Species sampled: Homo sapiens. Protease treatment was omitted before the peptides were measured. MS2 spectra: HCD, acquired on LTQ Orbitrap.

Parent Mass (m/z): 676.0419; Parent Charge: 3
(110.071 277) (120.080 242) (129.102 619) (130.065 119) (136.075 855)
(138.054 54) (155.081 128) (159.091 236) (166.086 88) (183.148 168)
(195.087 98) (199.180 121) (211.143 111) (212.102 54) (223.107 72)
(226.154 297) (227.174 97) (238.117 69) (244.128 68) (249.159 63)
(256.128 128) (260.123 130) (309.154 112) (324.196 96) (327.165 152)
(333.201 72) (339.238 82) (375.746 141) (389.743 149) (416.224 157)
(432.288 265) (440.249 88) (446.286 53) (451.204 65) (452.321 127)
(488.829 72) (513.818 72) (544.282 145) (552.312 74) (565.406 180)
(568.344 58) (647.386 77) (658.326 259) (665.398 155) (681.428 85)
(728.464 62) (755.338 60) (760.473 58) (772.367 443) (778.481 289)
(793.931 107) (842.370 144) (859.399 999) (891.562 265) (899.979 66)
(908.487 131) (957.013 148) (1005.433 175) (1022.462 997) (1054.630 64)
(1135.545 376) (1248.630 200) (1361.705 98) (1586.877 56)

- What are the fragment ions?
  260.123 y3+; 416.224 y4+; 544.282 y5+; 658.326 y6+; 772.367 y7+; 859.399 y8+; 1022.462 y9+; 1135.545 y10+; 1248.630 y11+; 1361.705 y12+; 793.931 y14++; 908.487 y17++; 957.013 y18++; 211.143 b2+; 440.249 b5+; 665.398 b7+; 333.201 b7++; 778.481 b8+; 389.743 b8++; 891.562 b9+; 446.286 b9++; 755.338 y7-NH3+; 842.370 y8-NH3+; 1005.433 y9-NH3+; 899.979 y17-NH3++; 647.386 b7-H2O+; 324.196 b7-H2O++; 760.473 b8-H2O+; 183.148 a2+; 155.081 internal-PG; 199.180 internal-LL-CO; 226.154 internal-PK; 227.174 internal-LL; 238.117 internal-PGT-H2O; 256.128 internal-PGT; 327.165 internal-PGTA; 339.238 internal-PKL; 452.321 internal-PKLL; 552.312 internal-PGTAPK; 565.406 internal-PKLLI; 728.464 internal-PKLLIY; 136.075 imm(Y)

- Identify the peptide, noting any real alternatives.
  LPGTAPKLLIYSNNQRPSG
ID confidence: 99%
Next best: none found

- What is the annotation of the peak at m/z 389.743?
  The ion b8++ gives the peak at m/z 389.743; it corresponds to the first 8 residues (LPGTAPKL), charge 2+.

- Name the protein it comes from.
  Immunoglobulin lambda variable 1-44 (IGLV1-44, P01699), residues 59 to 77 (not unique: other genes encoding it, 1).